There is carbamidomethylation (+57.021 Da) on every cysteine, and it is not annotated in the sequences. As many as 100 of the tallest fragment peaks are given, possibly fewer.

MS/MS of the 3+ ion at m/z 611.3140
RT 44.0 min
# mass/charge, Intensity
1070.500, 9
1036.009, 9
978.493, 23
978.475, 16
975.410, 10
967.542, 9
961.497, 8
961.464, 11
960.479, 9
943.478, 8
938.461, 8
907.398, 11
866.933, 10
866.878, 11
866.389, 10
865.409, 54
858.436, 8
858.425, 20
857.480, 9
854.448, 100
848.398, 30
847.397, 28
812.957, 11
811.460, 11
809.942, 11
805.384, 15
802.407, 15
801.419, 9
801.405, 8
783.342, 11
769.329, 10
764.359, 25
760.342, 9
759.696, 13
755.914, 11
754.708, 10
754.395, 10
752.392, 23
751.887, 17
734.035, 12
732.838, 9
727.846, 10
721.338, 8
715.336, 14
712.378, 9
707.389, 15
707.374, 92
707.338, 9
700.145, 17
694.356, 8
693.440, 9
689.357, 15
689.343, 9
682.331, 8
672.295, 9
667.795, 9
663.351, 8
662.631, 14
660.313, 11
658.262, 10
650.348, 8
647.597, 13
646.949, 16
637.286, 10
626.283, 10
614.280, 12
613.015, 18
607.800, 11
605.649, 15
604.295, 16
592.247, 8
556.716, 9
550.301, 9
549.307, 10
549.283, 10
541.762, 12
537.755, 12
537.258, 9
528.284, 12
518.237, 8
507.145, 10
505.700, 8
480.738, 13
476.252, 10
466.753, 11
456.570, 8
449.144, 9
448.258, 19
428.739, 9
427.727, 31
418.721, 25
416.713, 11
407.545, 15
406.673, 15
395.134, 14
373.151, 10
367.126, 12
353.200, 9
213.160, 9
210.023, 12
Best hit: VETPHEATIFGTTGMIK
Reliability: very strong
PTMs: none
Molecular formula: C81H130N20O26S
Share of listed intensity explained: 43%
Cleavages seen: 11 of 16
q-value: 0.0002
Protein's organism: Candidatus Lokiarchaeum
Order taken from the database: P4-A7, M15-K17
Peak identities: 448.26: y4, 549.31: y5, 650.35: y6, 707.37: y7, 854.45: y8, 427.73: y8^2, 967.54: y9, 751.89: y14^2, 802.41: y15^2, 866.93: y16^2, 764.36: b7, 865.41: b8, 978.49: b9, 721.34: b14^2, 689.36: y7-H2O, 418.72: y8-H2O^2, 694.36: y13-H2O^2, 858.43: y16-NH3^2, 847.40: b8-H2O, 960.48: b9-H2O, 480.74: b9-H2O^2, 605.65: parent-NH3^3, 752.39: y14^2+i, 848.40: b8-H2O+i

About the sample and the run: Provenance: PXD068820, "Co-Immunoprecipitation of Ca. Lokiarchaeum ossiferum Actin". Source species: Candidatus Lokiarchaeum ossiferum. Protease used: trypsin. Instrument of acquisition: timsTOF HT.